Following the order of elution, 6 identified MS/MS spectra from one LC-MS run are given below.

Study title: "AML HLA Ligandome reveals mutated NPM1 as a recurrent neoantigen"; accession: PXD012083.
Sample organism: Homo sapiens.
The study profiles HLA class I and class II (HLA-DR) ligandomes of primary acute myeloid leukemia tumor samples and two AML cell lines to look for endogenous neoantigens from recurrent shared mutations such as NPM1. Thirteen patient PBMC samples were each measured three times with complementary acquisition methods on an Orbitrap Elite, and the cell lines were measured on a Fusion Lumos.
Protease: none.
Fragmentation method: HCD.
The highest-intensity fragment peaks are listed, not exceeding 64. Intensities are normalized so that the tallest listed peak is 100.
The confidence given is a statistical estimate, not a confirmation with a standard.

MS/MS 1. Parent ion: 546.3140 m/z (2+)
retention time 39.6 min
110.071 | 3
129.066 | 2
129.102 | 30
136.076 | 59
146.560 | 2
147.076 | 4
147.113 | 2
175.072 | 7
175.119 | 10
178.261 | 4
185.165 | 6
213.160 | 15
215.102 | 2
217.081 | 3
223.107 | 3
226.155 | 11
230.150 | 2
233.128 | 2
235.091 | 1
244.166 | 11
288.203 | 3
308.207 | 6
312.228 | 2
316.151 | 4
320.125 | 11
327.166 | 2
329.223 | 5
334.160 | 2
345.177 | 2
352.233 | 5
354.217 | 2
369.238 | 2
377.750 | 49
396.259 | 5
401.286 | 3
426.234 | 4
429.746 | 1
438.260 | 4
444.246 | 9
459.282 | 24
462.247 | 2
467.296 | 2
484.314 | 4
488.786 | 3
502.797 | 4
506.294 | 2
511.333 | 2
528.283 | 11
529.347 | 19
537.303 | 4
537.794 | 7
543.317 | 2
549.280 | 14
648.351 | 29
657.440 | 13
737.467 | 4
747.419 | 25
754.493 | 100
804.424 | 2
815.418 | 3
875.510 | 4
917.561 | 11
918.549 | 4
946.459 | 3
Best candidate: SSYPKQILR (99%)
Theoretical neutral mass: 1090.6135 Da
Error: -0.0 ppm
Intensity explained: 58%
Backbone bonds with an ion: 8 of 8
Taxon: Homo sapiens
Peak identities:
110.071 | 3 = ?
129.066 | 2 = ?
129.102 | 30 = ?
136.076 | 59 = immonium Y
146.560 | 2 = ?
147.076 | 4 = a2
147.113 | 2 = ?
175.072 | 7 = b2
175.119 | 10 = y1
178.261 | 4 = ?
185.165 | 6 = ?
213.160 | 15 = ?
215.102 | 2 = ?
217.081 | 3 = ?
223.107 | 3 = ?
226.155 | 11 = internal PK
230.150 | 2 = ?
233.128 | 2 = ?
235.091 | 1 = ?
244.166 | 11 = ?
288.203 | 3 = y2
308.207 | 6 = ?
312.228 | 2 = ?
316.151 | 4 = ?
320.125 | 11 = b3-18
327.166 | 2 = ?
329.223 | 5 = y5^2
334.160 | 2 = ?
345.177 | 2 = ?
352.233 | 5 = ?
354.217 | 2 = ?
369.238 | 2 = y6-17^2
377.750 | 49 = y6^2
396.259 | 5 = ?
401.286 | 3 = y3
426.234 | 4 = ?
429.746 | 1 = ?
438.260 | 4 = ?
444.246 | 9 = ?
459.282 | 24 = y7^2
462.247 | 2 = ?
467.296 | 2 = internal PKQI
484.314 | 4 = ?
488.786 | 3 = ?
502.797 | 4 = y8^2
506.294 | 2 = ?
511.333 | 2 = y4-18
528.283 | 11 = ?
529.347 | 19 = y4
537.303 | 4 = p-18^2
537.794 | 7 = ?
543.317 | 2 = ?
549.280 | 14 = ?
648.351 | 29 = ?
657.440 | 13 = y5
737.467 | 4 = y6-17
747.419 | 25 = ?
754.493 | 100 = y6
804.424 | 2 = b7
815.418 | 3 = ?
875.510 | 4 = ?
917.561 | 11 = y7
918.549 | 4 = ?
946.459 | 3 = ?
Apparently also in the isolation window: DTKVVSMVGR (2+), giving 217.081 [b2] | 345.177 [b3] | 444.246 [b4] | 462.247 [y4] | 543.317 [b5] | 549.280 [y5] | 648.351 [y6] | 747.419 [y7] | 875.510 [y8]

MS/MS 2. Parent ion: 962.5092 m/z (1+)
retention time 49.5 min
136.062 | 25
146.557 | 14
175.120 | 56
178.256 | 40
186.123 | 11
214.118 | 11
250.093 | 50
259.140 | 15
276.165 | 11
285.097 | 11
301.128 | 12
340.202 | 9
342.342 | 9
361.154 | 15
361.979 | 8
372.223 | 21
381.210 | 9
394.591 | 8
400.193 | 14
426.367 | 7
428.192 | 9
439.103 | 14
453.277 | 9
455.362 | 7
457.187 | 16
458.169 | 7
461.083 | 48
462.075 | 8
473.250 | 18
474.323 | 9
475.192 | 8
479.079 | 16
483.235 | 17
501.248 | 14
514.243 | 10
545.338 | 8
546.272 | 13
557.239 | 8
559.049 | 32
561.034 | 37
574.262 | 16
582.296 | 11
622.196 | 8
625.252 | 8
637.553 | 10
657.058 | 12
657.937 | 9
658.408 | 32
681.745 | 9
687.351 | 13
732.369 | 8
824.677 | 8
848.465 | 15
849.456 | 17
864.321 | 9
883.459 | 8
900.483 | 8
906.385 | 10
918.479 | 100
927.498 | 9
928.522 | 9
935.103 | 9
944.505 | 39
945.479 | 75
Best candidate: NVCTGVLTR (99%)
Theoretical neutral mass: 961.5015 Da
Error: +0.4 ppm
Intensity explained: 30%
Backbone bonds with an ion: 7 of 8
Taxon: Homo sapiens
Peak identities:
136.062 | 25 = ?
146.557 | 14 = ?
175.120 | 56 = y1
178.256 | 40 = ?
186.123 | 11 = a2
214.118 | 11 = b2
250.093 | 50 = ?
259.140 | 15 = ?
276.165 | 11 = y2
285.097 | 11 = ?
301.128 | 12 = ?
340.202 | 9 = ?
342.342 | 9 = ?
361.154 | 15 = internal VCTG
361.979 | 8 = ?
372.223 | 21 = ?
381.210 | 9 = ?
394.591 | 8 = ?
400.193 | 14 = ?
426.367 | 7 = ?
428.192 | 9 = ?
439.103 | 14 = ?
453.277 | 9 = ?
455.362 | 7 = ?
457.187 | 16 = b5-18
458.169 | 7 = b5-17
461.083 | 48 = ?
462.075 | 8 = ?
473.250 | 18 = ?
474.323 | 9 = ?
475.192 | 8 = b5
479.079 | 16 = ?
483.235 | 17 = ?
501.248 | 14 = ?
514.243 | 10 = ?
545.338 | 8 = y5
546.272 | 13 = a6
557.239 | 8 = b6-17
559.049 | 32 = ?
561.034 | 37 = ?
574.262 | 16 = b6
582.296 | 11 = ?
622.196 | 8 = ?
625.252 | 8 = ?
637.553 | 10 = ?
657.058 | 12 = ?
657.937 | 9 = ?
658.408 | 32 = ?
681.745 | 9 = ?
687.351 | 13 = b7
732.369 | 8 = y7-17
824.677 | 8 = ?
848.465 | 15 = y8
849.456 | 17 = ?
864.321 | 9 = ?
883.459 | 8 = ?
900.483 | 8 = ?
906.385 | 10 = ?
918.479 | 100 = ?
927.498 | 9 = ?
928.522 | 9 = ?
935.103 | 9 = ?
944.505 | 39 = p-18
945.479 | 75 = p-17

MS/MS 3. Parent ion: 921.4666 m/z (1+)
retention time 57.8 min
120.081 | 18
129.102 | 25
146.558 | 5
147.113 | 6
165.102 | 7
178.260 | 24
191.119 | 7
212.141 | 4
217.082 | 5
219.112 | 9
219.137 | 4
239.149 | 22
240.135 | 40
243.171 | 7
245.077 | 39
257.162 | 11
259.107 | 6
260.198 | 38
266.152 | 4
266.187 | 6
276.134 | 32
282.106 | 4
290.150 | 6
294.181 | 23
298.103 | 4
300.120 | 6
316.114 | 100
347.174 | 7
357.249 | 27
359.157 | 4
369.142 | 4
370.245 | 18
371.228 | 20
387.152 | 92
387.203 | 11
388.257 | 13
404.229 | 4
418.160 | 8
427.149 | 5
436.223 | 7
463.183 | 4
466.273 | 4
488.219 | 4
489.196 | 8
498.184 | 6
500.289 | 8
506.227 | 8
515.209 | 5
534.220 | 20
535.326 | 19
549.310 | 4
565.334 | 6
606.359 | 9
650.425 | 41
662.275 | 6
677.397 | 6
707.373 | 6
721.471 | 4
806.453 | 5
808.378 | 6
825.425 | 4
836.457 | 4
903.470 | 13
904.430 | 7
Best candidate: DEAAFQKL (99%)
Theoretical neutral mass: 920.4603 Da
Error: -1.1 ppm
Intensity explained: 56%
Backbone bonds with an ion: 6 of 7
Taxon: Homo sapiens
Peak identities:
120.081 | 18 = immonium F
129.102 | 25 = ?
146.558 | 5 = ?
147.113 | 6 = ?
165.102 | 7 = ?
178.260 | 24 = ?
191.119 | 7 = internal AF-28
212.141 | 4 = ?
217.082 | 5 = a2
219.112 | 9 = internal AF
219.137 | 4 = ?
239.149 | 22 = ?
240.135 | 40 = ?
243.171 | 7 = ?
245.077 | 39 = b2
257.162 | 11 = internal QK
259.107 | 6 = ?
260.198 | 38 = y2
266.152 | 4 = ?
266.187 | 6 = ?
276.134 | 32 = internal FQ
282.106 | 4 = ?
290.150 | 6 = internal AAF
294.181 | 23 = ?
298.103 | 4 = ?
300.120 | 6 = ?
316.114 | 100 = b3
347.174 | 7 = internal AFQ
357.249 | 27 = ?
359.157 | 4 = a4
369.142 | 4 = b4-18
370.245 | 18 = y3-18
371.228 | 20 = ?
387.152 | 92 = b4
387.203 | 11 = ?
388.257 | 13 = y3
404.229 | 4 = internal FQK
418.160 | 8 = ?
427.149 | 5 = ?
436.223 | 7 = ?
463.183 | 4 = ?
466.273 | 4 = ?
488.219 | 4 = ?
489.196 | 8 = ?
498.184 | 6 = ?
500.289 | 8 = ?
506.227 | 8 = a5
515.209 | 5 = ?
534.220 | 20 = b5
535.326 | 19 = y4
549.310 | 4 = ?
565.334 | 6 = ?
606.359 | 9 = y5
650.425 | 41 = ?
662.275 | 6 = b6
677.397 | 6 = y6
707.373 | 6 = ?
721.471 | 4 = ?
806.453 | 5 = y7
808.378 | 6 = ?
825.425 | 4 = ?
836.457 | 4 = ?
903.470 | 13 = p-18
904.430 | 7 = p-17

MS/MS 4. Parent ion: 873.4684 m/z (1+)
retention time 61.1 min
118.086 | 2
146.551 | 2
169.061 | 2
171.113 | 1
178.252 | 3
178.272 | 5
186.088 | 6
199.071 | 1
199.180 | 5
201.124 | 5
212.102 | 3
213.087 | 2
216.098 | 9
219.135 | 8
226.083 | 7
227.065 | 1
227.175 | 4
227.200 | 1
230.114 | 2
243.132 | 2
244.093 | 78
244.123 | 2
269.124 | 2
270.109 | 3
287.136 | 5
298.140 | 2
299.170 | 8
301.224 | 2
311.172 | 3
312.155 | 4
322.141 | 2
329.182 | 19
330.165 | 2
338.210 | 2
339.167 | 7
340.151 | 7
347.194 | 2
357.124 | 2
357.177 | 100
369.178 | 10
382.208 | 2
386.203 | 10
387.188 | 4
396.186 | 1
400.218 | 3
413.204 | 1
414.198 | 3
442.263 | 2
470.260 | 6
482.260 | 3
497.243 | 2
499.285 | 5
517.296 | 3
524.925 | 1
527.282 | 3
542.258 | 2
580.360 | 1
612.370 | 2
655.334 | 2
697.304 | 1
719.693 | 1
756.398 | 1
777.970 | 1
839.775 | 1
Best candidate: NELIGQTV (99%)
Theoretical neutral mass: 872.4603 Da
Error: +0.9 ppm
Intensity explained: 76%
Backbone bonds with an ion: 6 of 7
Taxon: Homo sapiens
Peak identities:
118.086 | 2 = y1
146.551 | 2 = ?
169.061 | 2 = ?
171.113 | 1 = internal IG
178.252 | 3 = ?
178.272 | 5 = ?
186.088 | 6 = internal GQ
199.071 | 1 = ?
199.180 | 5 = internal LI-28
201.124 | 5 = y2-18
212.102 | 3 = internal QT-18
213.087 | 2 = ?
216.098 | 9 = a2
219.135 | 8 = y2
226.083 | 7 = ?
227.065 | 1 = ?
227.175 | 4 = internal LI
227.200 | 1 = ?
230.114 | 2 = internal QT
243.132 | 2 = internal EL
244.093 | 78 = b2
244.123 | 2 = ?
269.124 | 2 = internal GQT-18
270.109 | 3 = ?
287.136 | 5 = internal GQT
298.140 | 2 = ?
299.170 | 8 = internal IGQ
301.224 | 2 = ?
311.172 | 3 = ?
312.155 | 4 = ?
322.141 | 2 = ?
329.182 | 19 = a3
330.165 | 2 = ?
338.210 | 2 = ?
339.167 | 7 = ?
340.151 | 7 = ?
347.194 | 2 = y3
357.124 | 2 = ?
357.177 | 100 = b3
369.178 | 10 = ?
382.208 | 2 = ?
386.203 | 10 = y4-18
387.188 | 4 = y4-17
396.186 | 1 = ?
400.218 | 3 = internal IGQT
413.204 | 1 = ?
414.198 | 3 = ?
442.263 | 2 = a4
470.260 | 6 = b4
482.260 | 3 = ?
497.243 | 2 = ?
499.285 | 5 = y5-18
517.296 | 3 = y5
524.925 | 1 = ?
527.282 | 3 = b5
542.258 | 2 = ?
580.360 | 1 = ?
612.370 | 2 = y6-18
655.334 | 2 = b6
697.304 | 1 = ?
719.693 | 1 = ?
756.398 | 1 = b7
777.970 | 1 = ?
839.775 | 1 = ?

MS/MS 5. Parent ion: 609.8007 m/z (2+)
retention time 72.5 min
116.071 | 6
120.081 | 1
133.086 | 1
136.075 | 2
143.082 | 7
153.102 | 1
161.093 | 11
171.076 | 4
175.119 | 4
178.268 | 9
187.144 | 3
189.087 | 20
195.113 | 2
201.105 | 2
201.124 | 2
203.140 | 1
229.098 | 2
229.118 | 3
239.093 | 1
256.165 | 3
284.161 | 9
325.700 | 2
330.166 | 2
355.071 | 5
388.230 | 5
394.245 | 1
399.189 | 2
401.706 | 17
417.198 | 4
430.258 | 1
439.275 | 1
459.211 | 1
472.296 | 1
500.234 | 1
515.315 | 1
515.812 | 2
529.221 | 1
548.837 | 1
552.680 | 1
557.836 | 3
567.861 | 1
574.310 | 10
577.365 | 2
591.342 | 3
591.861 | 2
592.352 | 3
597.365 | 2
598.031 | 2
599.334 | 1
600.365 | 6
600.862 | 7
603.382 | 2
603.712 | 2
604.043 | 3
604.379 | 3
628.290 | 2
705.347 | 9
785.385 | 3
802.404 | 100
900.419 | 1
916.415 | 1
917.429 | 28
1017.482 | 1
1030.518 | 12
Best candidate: STIDPMWNVR (99%)
Theoretical neutral mass: 1217.5863 Da
Error: +0.5 ppm
Intensity explained: 71%
Backbone bonds with an ion: 7 of 9
Taxon: Homo sapiens
Peak identities:
116.071 | 6 = ?
120.081 | 1 = ?
133.086 | 1 = ?
136.075 | 2 = ?
143.082 | 7 = ?
153.102 | 1 = ?
161.093 | 11 = a2
171.076 | 4 = b2-18
175.119 | 4 = y1
178.268 | 9 = ?
187.144 | 3 = ?
189.087 | 20 = b2
195.113 | 2 = ?
201.105 | 2 = internal PM-28
201.124 | 2 = internal ID-28
203.140 | 1 = ?
229.098 | 2 = internal PM
229.118 | 3 = internal ID
239.093 | 1 = ?
256.165 | 3 = ?
284.161 | 9 = b3-18
325.700 | 2 = ?
330.166 | 2 = internal TID
355.071 | 5 = ?
388.230 | 5 = y3
394.245 | 1 = ?
399.189 | 2 = b4-18
401.706 | 17 = y6^2
417.198 | 4 = b4
430.258 | 1 = ?
439.275 | 1 = ?
459.211 | 1 = ?
472.296 | 1 = ?
500.234 | 1 = ?
515.315 | 1 = ?
515.812 | 2 = ?
529.221 | 1 = internal PMWN
548.837 | 1 = ?
552.680 | 1 = ?
557.836 | 3 = ?
567.861 | 1 = ?
574.310 | 10 = y4
577.365 | 2 = ?
591.342 | 3 = ?
591.861 | 2 = ?
592.352 | 3 = ?
597.365 | 2 = ?
598.031 | 2 = ?
599.334 | 1 = ?
600.365 | 6 = ?
600.862 | 7 = ?
603.382 | 2 = ?
603.712 | 2 = ?
604.043 | 3 = ?
604.379 | 3 = ?
628.290 | 2 = internal PMWNV
705.347 | 9 = y5
785.385 | 3 = y6-17
802.404 | 100 = y6
900.419 | 1 = ?
916.415 | 1 = ?
917.429 | 28 = y7
1017.482 | 1 = ?
1030.518 | 12 = y8

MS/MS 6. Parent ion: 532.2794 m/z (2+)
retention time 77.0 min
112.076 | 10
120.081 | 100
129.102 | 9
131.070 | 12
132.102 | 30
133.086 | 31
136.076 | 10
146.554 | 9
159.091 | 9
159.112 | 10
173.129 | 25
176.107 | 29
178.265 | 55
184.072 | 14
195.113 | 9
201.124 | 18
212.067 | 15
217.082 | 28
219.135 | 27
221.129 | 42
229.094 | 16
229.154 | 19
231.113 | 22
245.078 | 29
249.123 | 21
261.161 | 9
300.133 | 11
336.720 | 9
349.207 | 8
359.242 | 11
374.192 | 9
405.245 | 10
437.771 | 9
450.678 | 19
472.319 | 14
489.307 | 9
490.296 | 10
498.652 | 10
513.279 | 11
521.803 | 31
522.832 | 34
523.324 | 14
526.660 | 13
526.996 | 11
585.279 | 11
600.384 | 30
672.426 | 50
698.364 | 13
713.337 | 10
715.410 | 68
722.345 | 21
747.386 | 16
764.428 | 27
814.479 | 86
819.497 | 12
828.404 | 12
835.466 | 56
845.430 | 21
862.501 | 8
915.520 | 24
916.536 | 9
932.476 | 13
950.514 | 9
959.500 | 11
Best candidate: NNAERIFSL (99%)
Theoretical neutral mass: 1062.5458 Da
Error: -1.5 ppm
Intensity explained: 27%
Backbone bonds with an ion: 6 of 8
Taxon: Homo sapiens
Peak identities:
112.076 | 10 = ?
120.081 | 100 = immonium F
129.102 | 9 = ?
131.070 | 12 = ?
132.102 | 30 = y1
133.086 | 31 = ?
136.076 | 10 = ?
146.554 | 9 = ?
159.091 | 9 = ?
159.112 | 10 = ?
173.129 | 25 = ?
176.107 | 29 = ?
178.265 | 55 = ?
184.072 | 14 = ?
195.113 | 9 = ?
201.124 | 18 = y2-18
212.067 | 15 = b2-17
217.082 | 28 = ?
219.135 | 27 = y2
221.129 | 42 = ?
229.094 | 16 = b2
229.154 | 19 = ?
231.113 | 22 = ?
245.078 | 29 = ?
249.123 | 21 = ?
261.161 | 9 = ?
300.133 | 11 = b3
336.720 | 9 = ?
349.207 | 8 = ?
359.242 | 11 = ?
374.192 | 9 = ?
405.245 | 10 = ?
437.771 | 9 = ?
450.678 | 19 = ?
472.319 | 14 = ?
489.307 | 9 = ?
490.296 | 10 = ?
498.652 | 10 = ?
513.279 | 11 = ?
521.803 | 31 = ?
522.832 | 34 = ?
523.324 | 14 = ?
526.660 | 13 = ?
526.996 | 11 = ?
585.279 | 11 = b5
600.384 | 30 = ?
672.426 | 50 = ?
698.364 | 13 = b6
713.337 | 10 = ?
715.410 | 68 = ?
722.345 | 21 = ?
747.386 | 16 = ?
764.428 | 27 = y6
814.479 | 86 = ?
819.497 | 12 = ?
828.404 | 12 = b7-17
835.466 | 56 = y7
845.430 | 21 = b7
862.501 | 8 = ?
915.520 | 24 = ?
916.536 | 9 = ?
932.476 | 13 = b8
950.514 | 9 = ?
959.500 | 11 = ?